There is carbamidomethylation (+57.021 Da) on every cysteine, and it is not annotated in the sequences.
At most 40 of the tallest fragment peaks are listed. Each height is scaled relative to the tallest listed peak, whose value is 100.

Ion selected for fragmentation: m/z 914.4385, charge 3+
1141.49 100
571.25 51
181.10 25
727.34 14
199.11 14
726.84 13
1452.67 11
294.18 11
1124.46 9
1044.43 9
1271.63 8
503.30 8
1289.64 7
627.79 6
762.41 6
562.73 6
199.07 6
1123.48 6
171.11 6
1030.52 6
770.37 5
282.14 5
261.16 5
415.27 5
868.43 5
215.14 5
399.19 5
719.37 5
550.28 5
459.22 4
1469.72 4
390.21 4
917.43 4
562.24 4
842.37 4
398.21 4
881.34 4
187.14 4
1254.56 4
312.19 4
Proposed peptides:
1. (-17.03)-QTVSEK(+114.04)FISATPTIPSDDNNTHNK, probability 99%
Mods: cyclisation to pyroglutamate on the N-terminus and a diglycine remnant of ubiquitin on K6 | Formula: C116H181N33O44 | Error: -0.1 ppm | Explained intensity: 91% | Organism: Phaffia rhodozyma | Precursor neutral mass: 2740.294 Da | Residues the ladder does not order: Q1-S4, E5-K6, S9-T11, P12-T13, S16-D17, N19-T21, N23-K24
Fragment matches: 261.16 (y2), 398.21 (y3), 727.34 (y6), 842.37 (y7), 1044.43 (y9), 1141.49 (y10), 571.25 (y10²⁺), 1254.56 (y11), 627.79 (y11²⁺), 1452.67 (y13), 726.84 (y13²⁺), 399.19 (b4), 770.37 (b6), 917.43 (b7), 459.22 (b7²⁺), 1030.52 (b8), 1289.64 (b11), 1123.48 (y10-H2O), 1124.46 (y10-NH3), 562.24 (y10-H2O²⁺), 562.73 (y10-NH3²⁺), 550.28 (b9-H2O²⁺), 1271.63 (b11-H2O), 1469.72 (b13-H2O), 171.11 (internal-TP-CO), 181.10 (internal-TP-H2O), 187.14 (internal-TI-CO), 199.11 (internal-TP), 215.14 (internal-TI), 294.18 (internal-PTI-H2O), 312.19 (internal-PTI), 390.21 (internal-K(+114.04)F), 503.30 (internal-K(+114.04)FI)

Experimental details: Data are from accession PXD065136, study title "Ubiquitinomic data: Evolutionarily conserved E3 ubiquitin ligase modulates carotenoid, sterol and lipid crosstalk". Sample source (organism): Phaffia rhodozyma. Experimental condition: strain: CBS 6938; genotype: wild type; material: cells; time: 12 h culture; extract: K-ε-GG ubiquitin remnant peptide enrichment. Proteins were subjected to digestion with trypsin. The fragmentation method was HCD, and the measurements were made on Q Exactive HF-X.